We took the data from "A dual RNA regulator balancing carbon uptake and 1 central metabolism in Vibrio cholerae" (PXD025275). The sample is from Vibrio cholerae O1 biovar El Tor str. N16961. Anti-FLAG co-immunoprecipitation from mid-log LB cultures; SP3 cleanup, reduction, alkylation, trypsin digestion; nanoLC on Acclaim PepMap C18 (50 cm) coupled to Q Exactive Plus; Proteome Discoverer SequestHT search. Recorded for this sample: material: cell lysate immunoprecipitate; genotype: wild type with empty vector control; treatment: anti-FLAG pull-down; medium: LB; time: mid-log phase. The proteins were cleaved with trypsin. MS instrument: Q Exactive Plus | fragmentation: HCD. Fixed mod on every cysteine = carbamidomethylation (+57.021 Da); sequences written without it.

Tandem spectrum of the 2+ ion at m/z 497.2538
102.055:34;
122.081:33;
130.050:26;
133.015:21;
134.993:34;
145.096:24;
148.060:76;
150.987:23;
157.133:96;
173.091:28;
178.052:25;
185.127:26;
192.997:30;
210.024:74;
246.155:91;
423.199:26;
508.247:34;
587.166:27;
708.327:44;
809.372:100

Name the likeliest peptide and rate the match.
ALTAEFDAR - 98%

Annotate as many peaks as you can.
246.155: y2; 508.247: y4; 708.327: y6; 809.372: y7; 185.127: b2; 157.133: a2; 145.096: TA-CO internal; 173.091: TA internal; 102.055: immonium E

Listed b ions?
b2.

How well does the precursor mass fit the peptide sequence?
Calc. m/z 497.2536, error +0.3 ppm.

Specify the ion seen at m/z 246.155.
That peak, m/z 246.155, is y2: the last 2 residues (AR), charge 1+.

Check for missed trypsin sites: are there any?
No site was missed.